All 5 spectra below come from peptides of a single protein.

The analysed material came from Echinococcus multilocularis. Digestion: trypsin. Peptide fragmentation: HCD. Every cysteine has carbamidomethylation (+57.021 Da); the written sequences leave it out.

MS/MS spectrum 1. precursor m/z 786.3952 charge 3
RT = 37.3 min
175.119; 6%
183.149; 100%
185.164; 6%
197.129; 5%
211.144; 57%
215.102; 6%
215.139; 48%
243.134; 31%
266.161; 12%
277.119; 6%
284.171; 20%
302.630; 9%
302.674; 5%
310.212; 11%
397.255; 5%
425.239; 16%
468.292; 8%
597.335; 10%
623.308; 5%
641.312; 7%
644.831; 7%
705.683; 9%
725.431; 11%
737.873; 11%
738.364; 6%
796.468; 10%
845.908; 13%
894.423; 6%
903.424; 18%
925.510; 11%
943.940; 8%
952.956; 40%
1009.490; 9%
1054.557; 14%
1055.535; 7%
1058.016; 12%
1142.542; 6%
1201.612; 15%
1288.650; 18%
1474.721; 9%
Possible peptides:
* IEPIVDSEWSFEEAKEALHK (99%)
Ions assigned: 183.149 is internal-PI-28 | 211.144 is internal-PI | 215.102 is internal-VD | 215.139 is a2 | 243.134 is b2 | 266.161 is y2-18 | 277.119 is internal-FE | 284.171 is y2 | 310.212 is internal-PIV | 397.255 is y3 | 425.239 is internal-PIVD | 468.292 is y4 | 597.335 is y5 | 641.312 is internal-PIVDSE | 644.831 is y11^2 | 705.683 is y18^3 | 725.431 is y6 | 737.873 is y12^2 | 796.468 is y7 | 845.908 is y14^2 | 894.423 is y15-18^2 | 903.424 is y15^2 | 925.510 is y8 | 943.940 is y16-18^2 | 952.956 is y16^2 | 1009.490 is y17^2 | 1054.557 is y9 | 1058.016 is y18^2 | 1201.612 is y10 | 1288.650 is y11 | 1474.721 is y12

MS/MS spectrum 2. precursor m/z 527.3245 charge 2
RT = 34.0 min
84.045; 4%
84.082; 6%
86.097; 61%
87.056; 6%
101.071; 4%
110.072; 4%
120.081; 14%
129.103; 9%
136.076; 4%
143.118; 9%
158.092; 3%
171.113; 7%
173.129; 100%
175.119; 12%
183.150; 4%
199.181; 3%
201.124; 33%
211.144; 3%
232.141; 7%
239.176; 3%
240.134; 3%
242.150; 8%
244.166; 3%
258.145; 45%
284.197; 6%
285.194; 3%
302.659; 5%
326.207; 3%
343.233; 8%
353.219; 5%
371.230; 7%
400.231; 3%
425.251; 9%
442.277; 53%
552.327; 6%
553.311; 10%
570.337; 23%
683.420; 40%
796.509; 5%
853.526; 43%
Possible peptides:
* SLGLLQPLGR (99%)
Ions assigned: 84.045 is imm. Q-17 | 86.097 is imm. L/I | 101.071 is imm. Q | 143.118 is internal-LG-28 | 158.092 is y1-17 | 171.113 is internal-LG | 173.129 is a2 | 175.119 is y1 | 183.150 is internal-PL-28 | 201.124 is b2 | 211.144 is internal-PL | 232.141 is y2 | 240.134 is b3-18 | 242.150 is internal-LQ | 258.145 is b3 | 284.197 is internal-LGL | 343.233 is a4 | 353.219 is b4-18 | 371.230 is b4 | 425.251 is y4-17 | 442.277 is y4 | 553.311 is y5-17 | 570.337 is y5 | 683.420 is y6 | 796.509 is y7 | 853.526 is y8

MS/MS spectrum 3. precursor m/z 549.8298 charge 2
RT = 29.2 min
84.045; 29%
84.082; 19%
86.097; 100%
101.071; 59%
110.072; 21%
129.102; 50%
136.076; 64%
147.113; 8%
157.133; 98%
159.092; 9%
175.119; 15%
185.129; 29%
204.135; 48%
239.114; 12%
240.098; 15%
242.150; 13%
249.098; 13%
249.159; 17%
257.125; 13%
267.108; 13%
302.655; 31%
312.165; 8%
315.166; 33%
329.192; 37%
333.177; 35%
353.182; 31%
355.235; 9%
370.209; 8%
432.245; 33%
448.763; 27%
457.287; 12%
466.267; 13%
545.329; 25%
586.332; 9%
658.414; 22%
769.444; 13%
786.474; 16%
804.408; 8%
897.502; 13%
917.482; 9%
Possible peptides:
* ALQQLLVEGK (99%)
Ions assigned: 84.045 is imm. E-18 | 84.082 is imm. K-17 | 86.097 is imm. L/I | 101.071 is imm. Q | 129.102 is y1-18 | 147.113 is y1 | 157.133 is a2 | 185.129 is b2 | 204.135 is y2 | 242.150 is internal-LQ | 257.125 is internal-QQ | 315.166 is y3-18 | 333.177 is y3 | 355.235 is internal-QLL | 370.209 is internal-LQQ | 432.245 is y4 | 448.763 is y8-18^2 | 545.329 is y5 | 658.414 is y6 | 769.444 is y7-17 | 786.474 is y7 | 897.502 is y8-17
Probable co-eluting peptide: YLEHWLSMEKPGR [z=3] - 175.119 is y1 | 329.192 is y3 | 457.287 is y4 | 586.332 is y5 | 804.408 is y7 | 917.482 is y8

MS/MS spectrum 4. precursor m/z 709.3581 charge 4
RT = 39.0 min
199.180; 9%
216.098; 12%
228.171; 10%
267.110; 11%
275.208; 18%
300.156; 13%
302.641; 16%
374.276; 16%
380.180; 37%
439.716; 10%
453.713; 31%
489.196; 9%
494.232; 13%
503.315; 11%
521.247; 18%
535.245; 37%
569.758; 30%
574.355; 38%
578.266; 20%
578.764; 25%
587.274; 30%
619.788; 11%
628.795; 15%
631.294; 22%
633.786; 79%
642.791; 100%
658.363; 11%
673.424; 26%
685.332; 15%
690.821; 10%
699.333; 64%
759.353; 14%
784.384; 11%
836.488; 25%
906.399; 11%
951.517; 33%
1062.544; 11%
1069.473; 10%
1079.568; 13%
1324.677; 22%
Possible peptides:
* HENLHQFYSQLIGSTQDYVAEVKK (99%)
Ions assigned: 216.098 is internal-SQ | 228.171 is internal-VK | 267.110 is b2 | 275.208 is y2 | 300.156 is internal-VAE | 374.276 is y3 | 380.180 is b6^2 | 453.713 is b7^2 | 494.232 is b4 | 503.315 is y4 | 535.245 is b8^2 | 569.758 is b9-18^2 | 574.355 is y5 | 578.764 is b9^2 | 631.294 is b5 | 633.786 is b10-18^2 | 642.791 is b10^2 | 673.424 is y6 | 690.821 is b11-17^2 | 699.333 is b11^2 | 759.353 is b6 | 784.384 is b13^2 | 836.488 is y7 | 951.517 is y8 | 1062.544 is y9-17 | 1069.473 is b8 | 1079.568 is y9 | 1324.677 is y12

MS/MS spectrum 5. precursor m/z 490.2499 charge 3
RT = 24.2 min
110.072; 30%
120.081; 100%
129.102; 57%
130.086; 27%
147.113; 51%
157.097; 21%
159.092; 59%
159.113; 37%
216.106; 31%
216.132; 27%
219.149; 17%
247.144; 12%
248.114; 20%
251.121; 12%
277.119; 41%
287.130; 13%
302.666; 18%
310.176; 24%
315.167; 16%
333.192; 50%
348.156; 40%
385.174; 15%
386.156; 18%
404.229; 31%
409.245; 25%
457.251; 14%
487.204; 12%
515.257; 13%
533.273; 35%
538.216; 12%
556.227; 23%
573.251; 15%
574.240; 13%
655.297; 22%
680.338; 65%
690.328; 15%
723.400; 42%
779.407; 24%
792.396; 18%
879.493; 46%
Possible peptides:
* QHHTSVVFEAWK (99%)
Ions assigned: 110.072 is imm. H | 120.081 is imm. F | 129.102 is y1-18 | 130.086 is y1-17 | 147.113 is y1 | 159.092 is imm. W | 219.149 is internal-VF-28 | 247.144 is internal-VF | 248.114 is b2-18 | 277.119 is internal-FE | 287.130 is b5-18^2 | 333.192 is y2 | 348.156 is internal-FEA | 385.174 is b3-18 | 386.156 is b3-17 | 404.229 is y3 | 487.204 is b4-17 | 515.257 is y4-18 | 533.273 is y4 | 573.251 is b5-18 | 574.240 is b5-17 | 680.338 is y5 | 690.328 is b6 | 779.407 is y6

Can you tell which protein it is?
Synaptic vesicle membrane protein VAT 1 (EmuJ_000935200, A0A068YH49).

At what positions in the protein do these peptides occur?
HENLHQFYSQLIGSTQDYVAEVKK (237-260), SLGLLQPLGR (281-290), QHHTSVVFEAWK (344-355), ALQQLLVEGK (356-365), IEPIVDSEWSFEEAKEALHK (366-385).

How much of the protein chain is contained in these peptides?
The coverage comes to 76 of 438 residues, or 17%.